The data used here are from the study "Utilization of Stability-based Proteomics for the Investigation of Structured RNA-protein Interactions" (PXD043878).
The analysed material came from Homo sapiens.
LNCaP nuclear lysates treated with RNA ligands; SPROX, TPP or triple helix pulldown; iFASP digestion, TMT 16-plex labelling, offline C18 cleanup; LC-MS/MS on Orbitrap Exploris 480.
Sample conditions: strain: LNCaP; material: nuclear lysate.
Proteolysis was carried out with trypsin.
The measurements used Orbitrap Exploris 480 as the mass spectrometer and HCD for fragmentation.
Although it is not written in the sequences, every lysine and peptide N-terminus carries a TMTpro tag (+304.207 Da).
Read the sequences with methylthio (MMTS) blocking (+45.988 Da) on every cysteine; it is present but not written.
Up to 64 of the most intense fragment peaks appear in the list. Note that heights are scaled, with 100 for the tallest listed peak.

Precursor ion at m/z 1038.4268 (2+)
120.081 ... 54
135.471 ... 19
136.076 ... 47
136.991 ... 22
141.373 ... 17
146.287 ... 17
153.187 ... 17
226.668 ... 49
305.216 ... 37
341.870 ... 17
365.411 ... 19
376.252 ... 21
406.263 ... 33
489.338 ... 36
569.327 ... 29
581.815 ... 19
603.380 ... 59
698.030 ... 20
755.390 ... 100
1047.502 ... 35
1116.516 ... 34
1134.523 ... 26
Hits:
#1 TYADYESVNECM(+15.99)EGV (0.85)
Chemical formula: C80[13C]7H131N17[15N]2O33S3
Calculated monoisotopic mass: 2074.8494 Da
Intensity explained: 47%
Backbone bonds with an ion: 5 of 14
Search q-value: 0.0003
Protein: Enhancer of rudimentary homolog (ERH, P84090)
Peptide ends: one end was not made by the enzyme
Residues the ladder does not order: A3-D4, Y5-E6, V8-V15
Matched peaks:
imm. Y: 136.076
tag ion: 305.216
b1: 406.263
b2: 569.327
b4: 755.390
b6: 1047.502
b7-H2O: 1116.516
b7: 1134.523